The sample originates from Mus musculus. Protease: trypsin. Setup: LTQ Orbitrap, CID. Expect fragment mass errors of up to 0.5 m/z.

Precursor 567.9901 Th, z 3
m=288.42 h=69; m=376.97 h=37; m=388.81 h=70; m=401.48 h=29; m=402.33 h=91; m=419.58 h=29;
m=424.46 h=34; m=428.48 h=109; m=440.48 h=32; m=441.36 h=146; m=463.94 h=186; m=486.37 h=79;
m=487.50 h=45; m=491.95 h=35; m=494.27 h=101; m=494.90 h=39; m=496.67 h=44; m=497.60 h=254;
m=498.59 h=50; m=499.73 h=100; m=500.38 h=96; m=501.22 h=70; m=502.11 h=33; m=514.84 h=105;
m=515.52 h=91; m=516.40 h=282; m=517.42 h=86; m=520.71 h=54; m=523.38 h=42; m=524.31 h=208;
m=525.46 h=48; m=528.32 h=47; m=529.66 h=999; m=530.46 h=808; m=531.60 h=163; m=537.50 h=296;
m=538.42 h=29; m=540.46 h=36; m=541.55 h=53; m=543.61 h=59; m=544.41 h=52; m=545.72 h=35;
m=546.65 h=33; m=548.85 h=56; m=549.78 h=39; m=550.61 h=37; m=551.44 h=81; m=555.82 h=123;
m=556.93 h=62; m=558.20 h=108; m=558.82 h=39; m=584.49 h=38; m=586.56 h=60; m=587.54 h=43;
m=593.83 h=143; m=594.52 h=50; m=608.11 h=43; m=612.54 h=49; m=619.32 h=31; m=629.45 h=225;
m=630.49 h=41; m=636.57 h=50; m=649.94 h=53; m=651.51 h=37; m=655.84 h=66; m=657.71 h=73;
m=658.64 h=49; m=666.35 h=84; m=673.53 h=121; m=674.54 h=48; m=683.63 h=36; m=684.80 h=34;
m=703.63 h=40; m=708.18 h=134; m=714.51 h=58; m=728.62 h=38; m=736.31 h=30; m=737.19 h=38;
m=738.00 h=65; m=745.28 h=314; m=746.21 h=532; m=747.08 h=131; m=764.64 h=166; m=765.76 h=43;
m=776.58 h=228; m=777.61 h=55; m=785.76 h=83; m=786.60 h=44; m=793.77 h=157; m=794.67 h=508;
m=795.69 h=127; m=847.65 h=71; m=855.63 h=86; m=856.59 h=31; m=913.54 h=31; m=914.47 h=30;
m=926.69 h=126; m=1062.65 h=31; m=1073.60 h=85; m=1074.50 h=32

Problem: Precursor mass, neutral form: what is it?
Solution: It comes to 1700.948 Da, via (m/z − 1.00728) × 3.

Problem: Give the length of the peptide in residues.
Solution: Its length is 15 residues.

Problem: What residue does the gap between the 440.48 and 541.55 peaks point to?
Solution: Observed 101.07, residue mass 101.05, matched to threonine (T).

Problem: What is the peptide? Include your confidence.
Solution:
  IVQVTAAD[Carbamidomethyl]AFLDLIR | 0.90

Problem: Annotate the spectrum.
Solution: 288.42 y2, 401.48 y3, 516.40 y4, 629.45 y5, 776.58 y6, 847.65 y7, 745.28 y13++, 794.67 y14++, 440.48 b4, 541.55 b5, 683.63 b7, 855.63 b8, 428.48 b8++, 926.69 b9, 463.94 b9++, 1073.60 b10, 593.83 b11++, 708.18 b13++, 764.64 b14++, 524.31 b5-NH3, 517.42 y4 iso1, 525.46 b5-NH3 iso1, 630.49 y5 iso1, 777.61 y6 iso1, 856.59 b8 iso1, 1074.50 b10 iso1

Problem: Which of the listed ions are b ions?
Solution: b4, b5, b7, b8, b9, b10, b11, b13 and b14.

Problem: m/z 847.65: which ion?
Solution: The identity of the m/z 847.65 peak is y7: the last 7 residues (AFLDLIR), charge 1+.

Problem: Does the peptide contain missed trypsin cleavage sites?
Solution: Missed sites: 0.